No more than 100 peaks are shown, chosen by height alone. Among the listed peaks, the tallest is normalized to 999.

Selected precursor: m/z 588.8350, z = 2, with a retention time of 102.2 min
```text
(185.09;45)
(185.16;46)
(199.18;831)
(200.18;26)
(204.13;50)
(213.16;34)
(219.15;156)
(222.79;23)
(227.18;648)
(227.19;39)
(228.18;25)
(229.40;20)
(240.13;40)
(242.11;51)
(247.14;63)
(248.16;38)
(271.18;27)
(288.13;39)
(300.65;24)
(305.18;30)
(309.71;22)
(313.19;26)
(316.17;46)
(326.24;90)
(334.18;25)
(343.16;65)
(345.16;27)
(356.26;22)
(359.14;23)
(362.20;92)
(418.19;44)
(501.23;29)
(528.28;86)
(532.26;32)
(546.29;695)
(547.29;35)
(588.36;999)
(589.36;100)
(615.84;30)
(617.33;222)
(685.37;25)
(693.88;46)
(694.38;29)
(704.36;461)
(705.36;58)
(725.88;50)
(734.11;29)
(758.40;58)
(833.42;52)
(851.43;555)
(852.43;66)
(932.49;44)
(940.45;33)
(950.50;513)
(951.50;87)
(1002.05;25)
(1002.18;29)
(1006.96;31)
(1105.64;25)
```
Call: LIVFSAPSGTGK [0.99]
Error: +0.4 ppm
Bond coverage: 8 of 11
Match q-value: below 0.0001
Species: Chlorobaculum tepidum
Precursor neutral mass: 1175.655 Da
Fragment annotation: 199.18 is a2; 546.29 is y6; 227.18 is b2; 851.43 is y9; 950.50 is y10; 704.36 is y8; 617.33 is y7; 219.15 is int VF-CO; 362.20 is y4; 326.24 is b3; 951.50 is y10 13C; 528.28 is y6-H2O; 852.43 is y9 13C; 343.16 is int SAPS; 247.14 is int VF; 705.36 is y8 13C; 833.42 is y9-H2O; 242.11 is int PSG; 204.13 is y2; 316.17 is int VFS-H2O; 185.16 is int IV-CO; 185.09 is int PS; 932.49 is y10-H2O; 547.29 is y6 13C; 213.16 is int IV; 305.18 is y3; 200.18 is a2 13C; 228.18 is b2 13C; 334.18 is int VFS

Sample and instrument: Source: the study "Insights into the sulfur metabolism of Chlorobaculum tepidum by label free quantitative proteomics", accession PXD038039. The sample comes from Chlorobaculum tepidum TLS. Recorded for this sample: material: whole cell lysate; time: 40 hours post incubation. Peptides were produced with trypsin as the protease. Fragmentation technique: HCD.